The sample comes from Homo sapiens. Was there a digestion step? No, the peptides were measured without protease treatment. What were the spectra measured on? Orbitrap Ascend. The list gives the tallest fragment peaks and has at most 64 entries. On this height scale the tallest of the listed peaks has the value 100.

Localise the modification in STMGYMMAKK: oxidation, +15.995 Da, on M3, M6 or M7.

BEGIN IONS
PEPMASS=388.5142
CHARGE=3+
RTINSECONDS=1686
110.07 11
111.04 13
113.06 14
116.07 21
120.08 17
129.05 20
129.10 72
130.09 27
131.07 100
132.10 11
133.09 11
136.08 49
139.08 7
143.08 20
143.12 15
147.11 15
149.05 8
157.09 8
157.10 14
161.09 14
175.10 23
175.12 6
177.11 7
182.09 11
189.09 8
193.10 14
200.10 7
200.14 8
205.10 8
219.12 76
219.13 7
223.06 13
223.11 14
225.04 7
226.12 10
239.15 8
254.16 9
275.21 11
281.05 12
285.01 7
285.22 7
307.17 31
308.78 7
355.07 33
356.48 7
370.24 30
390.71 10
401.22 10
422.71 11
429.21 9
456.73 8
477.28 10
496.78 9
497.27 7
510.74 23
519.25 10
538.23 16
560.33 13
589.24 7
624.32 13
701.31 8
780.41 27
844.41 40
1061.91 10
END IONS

The modified residue is M6: STMGYM(+15.99)MAKK. A modification at M6 accounts for y4 2+ at 239.15 and y4 at 477.28, whereas one at M7 does not. It is M6, and not M3, that fits y7 2+ at 422.71, y5 at 624.32 and y7 at 844.41.

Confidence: 95%
Marked peaks:
- 129.10: y1-H2O
- 130.09: y1-NH3
- 136.08: imm. Y
- 147.11: y1
- 161.09: a2
- 189.09: b2
- 239.15: y4 2+
- 275.21: y2
- 390.71: y7-CH4SO 2+
- 422.71: y7 2+
- 477.28: y4
- 560.33: y5-CH4SO
- 624.32: y5
- 780.41: y7-CH4SO
- 844.41: y7